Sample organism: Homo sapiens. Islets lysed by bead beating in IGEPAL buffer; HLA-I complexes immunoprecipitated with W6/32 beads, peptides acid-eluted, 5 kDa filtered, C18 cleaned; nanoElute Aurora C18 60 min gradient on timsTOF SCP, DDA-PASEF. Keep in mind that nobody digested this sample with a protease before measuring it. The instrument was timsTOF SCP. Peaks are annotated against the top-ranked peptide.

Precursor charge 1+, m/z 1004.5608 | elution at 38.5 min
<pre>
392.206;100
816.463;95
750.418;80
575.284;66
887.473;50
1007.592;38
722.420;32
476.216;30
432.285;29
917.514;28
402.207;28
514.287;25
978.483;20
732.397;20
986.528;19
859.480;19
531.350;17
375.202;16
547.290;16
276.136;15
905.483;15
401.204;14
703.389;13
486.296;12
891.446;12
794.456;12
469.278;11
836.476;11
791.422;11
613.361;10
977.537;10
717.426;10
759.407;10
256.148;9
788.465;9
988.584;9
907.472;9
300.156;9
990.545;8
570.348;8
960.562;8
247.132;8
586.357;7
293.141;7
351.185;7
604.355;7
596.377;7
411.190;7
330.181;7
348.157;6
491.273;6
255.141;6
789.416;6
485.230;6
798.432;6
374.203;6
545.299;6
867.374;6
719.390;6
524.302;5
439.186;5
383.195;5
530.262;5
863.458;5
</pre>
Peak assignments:
- 255.141: y2
- 392.206: y3
- 491.273: y4
- 604.355: y5
- 719.390: y6
- 401.204: b4
- 514.287: b5
- 613.361: b6
- 750.418: b7
- 887.473: b8
- 383.195: b4-H2O
- 732.397: b7-H2O
- 486.296: a5
- 722.420: a7
- 859.480: a8
- 986.528: prec-H2O
- 300.156: internal-LAD
ID: TLADLVHHV (confident, 99%)
Modified residues: none; Molecular formula: C45H73N13O13; Precursor mass error: +8.4 ppm; Explained intensity: 38%; Bonds covered: 6 of 8; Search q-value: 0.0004; Protein: Transformation/transcription domain-associated protein (TRRAP, Q9Y4A5); Protein positions: 378-386; Neutral mass: 1003.554 Da